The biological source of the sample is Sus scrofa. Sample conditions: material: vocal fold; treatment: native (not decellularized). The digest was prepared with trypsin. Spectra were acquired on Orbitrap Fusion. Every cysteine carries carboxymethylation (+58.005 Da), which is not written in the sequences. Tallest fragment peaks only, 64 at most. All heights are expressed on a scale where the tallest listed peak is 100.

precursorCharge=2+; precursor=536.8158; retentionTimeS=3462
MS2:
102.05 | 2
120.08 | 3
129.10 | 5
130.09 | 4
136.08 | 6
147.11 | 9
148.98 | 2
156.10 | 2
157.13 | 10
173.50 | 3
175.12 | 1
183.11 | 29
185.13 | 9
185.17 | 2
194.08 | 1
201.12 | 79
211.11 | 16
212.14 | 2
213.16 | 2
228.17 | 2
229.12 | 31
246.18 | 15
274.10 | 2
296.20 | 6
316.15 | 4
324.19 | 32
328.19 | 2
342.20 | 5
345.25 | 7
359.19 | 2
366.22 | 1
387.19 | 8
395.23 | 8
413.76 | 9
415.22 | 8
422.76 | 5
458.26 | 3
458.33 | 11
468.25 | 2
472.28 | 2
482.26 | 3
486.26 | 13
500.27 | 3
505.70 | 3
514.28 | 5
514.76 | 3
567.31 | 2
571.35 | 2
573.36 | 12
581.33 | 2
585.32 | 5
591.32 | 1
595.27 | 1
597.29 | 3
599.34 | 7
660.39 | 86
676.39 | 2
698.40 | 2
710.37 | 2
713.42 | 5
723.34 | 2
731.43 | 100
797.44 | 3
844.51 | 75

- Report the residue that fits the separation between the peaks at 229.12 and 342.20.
  Delta = 113.08; match: leucine or isoleucine (L/I) (residue mass 113.08).

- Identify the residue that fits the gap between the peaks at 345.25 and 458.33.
  A residue mass of 113.08, that of leucine or isoleucine (L/I), matches the observed gap of 113.08.

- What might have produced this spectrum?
    EVLASDLVVK, almost certain, 99%

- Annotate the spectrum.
  102.05 (a1) | 129.10 (y1-18) | 130.09 (y1-17) | 147.11 (y1) | 157.13 (internal-LA-28) | 185.13 (internal-LA) | 185.17 (internal-VL-28) | 201.12 (a2) | 211.11 (b2-18) | 213.16 (internal-VL) | 228.17 (y2-18) | 229.12 (b2) | 246.18 (y2) | 274.10 (internal-ASD) | 316.15 (internal-SDL) | 324.19 (b3-18) | 328.19 (internal-DLV) | 342.20 (b3) | 345.25 (y3) | 366.22 (y7^2) | 387.19 (internal-LASD) | 395.23 (b4-18) | 413.76 (y8-18^2) | 415.22 (internal-SDLV) | 422.76 (y8^2) | 458.33 (y4) | 472.28 (a5) | 482.26 (b5-18) | 500.27 (b5) | 573.36 (y5) | 597.29 (b6-18) | 660.39 (y6) | 710.37 (b7-18) | 713.42 (y7-18) | 731.43 (y7) | 844.51 (y8)

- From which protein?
  NAD(P) transhydrogenase, mitochondrial (NNT, A0A8D0XT88), residues 145 to 154 (other genes whose proteins hold it: 3).

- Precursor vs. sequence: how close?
  m/z (calc) = 536.8161; error = -0.5 ppm.

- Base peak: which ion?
  The peak at m/z 731.43 is y7: the last 7 residues (ASDLVVK), charge 1+.